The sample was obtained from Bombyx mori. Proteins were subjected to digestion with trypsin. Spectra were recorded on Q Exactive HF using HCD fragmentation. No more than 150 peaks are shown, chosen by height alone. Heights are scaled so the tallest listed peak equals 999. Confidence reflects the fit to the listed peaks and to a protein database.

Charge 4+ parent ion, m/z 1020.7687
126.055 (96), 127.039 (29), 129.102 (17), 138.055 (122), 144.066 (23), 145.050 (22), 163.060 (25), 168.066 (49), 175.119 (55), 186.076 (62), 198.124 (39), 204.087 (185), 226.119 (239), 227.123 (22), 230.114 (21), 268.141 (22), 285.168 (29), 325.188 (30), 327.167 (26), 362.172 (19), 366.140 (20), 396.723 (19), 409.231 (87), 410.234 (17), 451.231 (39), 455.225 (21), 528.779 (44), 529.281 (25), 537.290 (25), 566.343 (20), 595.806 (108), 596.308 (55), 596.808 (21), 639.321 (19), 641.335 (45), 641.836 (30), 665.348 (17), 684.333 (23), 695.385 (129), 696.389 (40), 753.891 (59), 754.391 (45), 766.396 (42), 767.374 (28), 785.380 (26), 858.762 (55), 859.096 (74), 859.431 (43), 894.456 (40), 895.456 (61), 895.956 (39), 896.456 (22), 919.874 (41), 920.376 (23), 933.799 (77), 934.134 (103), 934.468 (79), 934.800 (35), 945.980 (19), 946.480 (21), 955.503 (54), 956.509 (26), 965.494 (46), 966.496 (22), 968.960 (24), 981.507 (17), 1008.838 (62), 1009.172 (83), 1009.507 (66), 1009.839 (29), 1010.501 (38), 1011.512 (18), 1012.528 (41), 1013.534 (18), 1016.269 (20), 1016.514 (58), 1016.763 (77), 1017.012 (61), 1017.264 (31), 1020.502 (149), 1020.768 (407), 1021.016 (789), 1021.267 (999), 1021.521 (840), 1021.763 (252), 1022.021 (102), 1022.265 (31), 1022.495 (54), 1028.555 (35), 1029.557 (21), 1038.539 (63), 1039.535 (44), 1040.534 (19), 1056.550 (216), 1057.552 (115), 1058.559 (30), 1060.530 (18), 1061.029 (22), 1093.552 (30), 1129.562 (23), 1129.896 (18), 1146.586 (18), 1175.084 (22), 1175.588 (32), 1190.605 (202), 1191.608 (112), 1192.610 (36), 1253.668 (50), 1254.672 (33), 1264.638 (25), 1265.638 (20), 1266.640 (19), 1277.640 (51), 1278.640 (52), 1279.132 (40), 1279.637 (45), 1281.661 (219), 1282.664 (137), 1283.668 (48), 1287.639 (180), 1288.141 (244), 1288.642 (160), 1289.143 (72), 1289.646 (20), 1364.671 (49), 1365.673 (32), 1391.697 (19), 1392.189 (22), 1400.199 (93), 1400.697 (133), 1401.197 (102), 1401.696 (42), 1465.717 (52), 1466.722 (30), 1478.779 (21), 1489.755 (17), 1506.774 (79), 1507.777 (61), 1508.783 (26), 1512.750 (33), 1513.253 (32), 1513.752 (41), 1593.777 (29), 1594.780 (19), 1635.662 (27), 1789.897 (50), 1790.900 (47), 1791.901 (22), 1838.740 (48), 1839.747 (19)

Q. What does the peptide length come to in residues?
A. Number of residues: 37.

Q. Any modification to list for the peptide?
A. No modification to report.

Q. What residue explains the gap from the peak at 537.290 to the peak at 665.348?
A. Difference 128.058, in line with glutamine (Q) (residue mass 128.059).

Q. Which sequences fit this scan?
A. QRPLAEPYTPQPQPQTQTQTPVQTSSPGAAQTQQPHR, 99%

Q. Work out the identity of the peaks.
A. 175.119 = y1; 198.124 = int(PQ-CO); 226.119 = int(PQ); 227.123 = int(PQ) M+1; 230.114 = int(QT); 268.141 = b2-NH3; 285.168 = b2; 325.188 = int(PVQ); 327.167 = int(TPQ); 362.172 = int(PYT); 396.723 = b7^2; 409.231 = y3; 410.234 = y3 M+1; 451.231 = int(PQPQ); 455.225 = int(QPQT); 528.779 = b9^2; 529.281 = b9^2 M+1; 537.290 = y4; 566.343 = b5; 595.806 = y11^2; 596.308 = y11^2 M+1; 596.808 = y11^2 M+2; 639.321 = y12^2; 641.335 = b11^2; 641.836 = b11^2 M+1; 665.348 = y5; 684.333 = int(PYTPQP); 695.385 = b6; 696.389 = b6 M+1; 753.891 = b13^2; 754.391 = b13^2 M+1; 766.396 = y6; 858.762 = y24^3; 859.096 = y24^3 M+1; 859.431 = y24^3 M+2; 894.456 = y7; 895.456 = y17^2; 895.956 = y17^2 M+1; 896.456 = y17^2 M+2; 933.799 = y26^3; 934.134 = y26^3 M+1; 934.468 = y26^3 M+2; 934.800 = y26^3 M+3; 945.980 = y18^2; 946.480 = y18^2 M+1; 955.503 = b8; 956.509 = b8 M+1; 965.494 = y8; 966.496 = y8 M+1; 1008.838 = y28^3; 1009.172 = y28^3 M+1; 1009.507 = y28^3 M+2; 1009.839 = y28^3 M+3; 1016.269 = precursor-H2O^4; 1016.514 = precursor-NH3^4; 1016.763 = precursor-NH3^4 M+1; 1017.012 = precursor-NH3^4 M+2; 1017.264 = precursor-NH3^4 M+3; 1020.768 = precursor^4; 1021.016 = precursor^4 M+1; 1021.267 = precursor^4 M+2; 1021.521 = precursor^4 M+3; 1028.555 = a9; 1029.557 = a9 M+1; 1038.539 = b9-H2O; 1039.535 = b9-H2O M+1; 1040.534 = b9-H2O M+2; 1056.550 = b9; 1057.552 = b9 M+1; 1058.559 = b9 M+2; 1060.530 = y20^2; 1061.029 = y20^2 M+1; 1093.552 = y10; 1175.084 = y22^2; 1175.588 = y22^2 M+1; 1190.605 = y11; 1191.608 = y11 M+1; 1192.610 = y11 M+2; 1253.668 = a11; 1254.672 = a11 M+1; 1264.638 = b11-NH3; 1265.638 = b11-NH3 M+1; 1266.640 = b11-NH3 M+2; 1277.640 = y12; 1278.640 = y24-H2O^2; 1279.132 = y24-H2O^2 M+1; 1279.637 = y24-H2O^2 M+2; 1281.661 = b11; 1282.664 = b11 M+1; 1283.668 = b11 M+2; 1287.639 = y24^2; 1288.141 = y24^2 M+1; 1288.642 = y24^2 M+2; 1289.143 = y24^2 M+3; 1364.671 = y13; 1365.673 = y13 M+1; 1400.199 = y26^2; 1400.697 = y26^2 M+1; 1401.197 = y26^2 M+2; 1401.696 = y26^2 M+3; 1465.717 = y14; 1466.722 = y14 M+1; 1478.779 = a13; 1489.755 = b13-NH3; 1506.774 = b13; 1507.777 = b13 M+1; 1508.783 = b13 M+2; 1512.750 = y28^2; 1513.253 = y28^2 M+1; 1513.752 = y28^2 M+2; 1593.777 = y15; 1594.780 = y15 M+1; 1789.897 = y17; 1790.900 = y17 M+1; 1791.901 = y17 M+2

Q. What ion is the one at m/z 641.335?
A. The signal at m/z 641.335 corresponds to b11^2, namely the first 11 residues (QRPLAEPYTPQ), charge 2+.

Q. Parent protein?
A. Protein CASC3 (A0A8R2HSE3), residues 375 to 411; the same sequence is also encoded elsewhere (other genes: 3).

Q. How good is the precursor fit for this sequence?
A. The error is +6.1 ppm, given a calculated m/z of 1020.7625.